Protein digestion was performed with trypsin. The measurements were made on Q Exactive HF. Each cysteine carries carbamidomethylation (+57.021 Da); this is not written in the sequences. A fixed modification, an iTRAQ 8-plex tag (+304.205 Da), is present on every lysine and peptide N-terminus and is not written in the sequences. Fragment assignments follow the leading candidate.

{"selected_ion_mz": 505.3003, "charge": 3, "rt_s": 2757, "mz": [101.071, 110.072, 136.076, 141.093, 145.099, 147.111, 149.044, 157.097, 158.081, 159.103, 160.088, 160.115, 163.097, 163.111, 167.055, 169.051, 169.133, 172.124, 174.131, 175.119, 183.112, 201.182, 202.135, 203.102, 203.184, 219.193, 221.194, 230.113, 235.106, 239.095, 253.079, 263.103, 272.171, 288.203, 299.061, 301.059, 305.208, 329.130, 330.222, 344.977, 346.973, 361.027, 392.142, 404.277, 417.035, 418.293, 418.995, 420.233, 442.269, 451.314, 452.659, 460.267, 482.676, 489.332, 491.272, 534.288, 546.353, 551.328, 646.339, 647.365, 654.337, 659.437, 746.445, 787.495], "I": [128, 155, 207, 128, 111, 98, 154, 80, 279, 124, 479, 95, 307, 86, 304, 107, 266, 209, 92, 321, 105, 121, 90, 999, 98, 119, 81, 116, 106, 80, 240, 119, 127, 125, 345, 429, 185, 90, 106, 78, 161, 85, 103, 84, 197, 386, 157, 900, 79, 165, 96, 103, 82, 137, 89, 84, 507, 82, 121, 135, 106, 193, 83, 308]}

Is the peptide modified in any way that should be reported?
The answer is no.

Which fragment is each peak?
101.071 [immonium Q] | 203.102 [y(2)] | 418.293 [b(1)] | 489.332 [b(2)] | 546.353 [b(3)] | 659.437 [b(4)] | 787.495 [b(5)]

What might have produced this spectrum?
LAGLQVTQPVPS [confident, 99%]

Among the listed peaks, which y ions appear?
y2.

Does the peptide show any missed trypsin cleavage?
None.

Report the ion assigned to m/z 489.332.
The signal at m/z 489.332 corresponds to b(2), namely the first 2 residues (LA), charge 1+.

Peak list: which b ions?
b1, b2, b3, b4 and b5.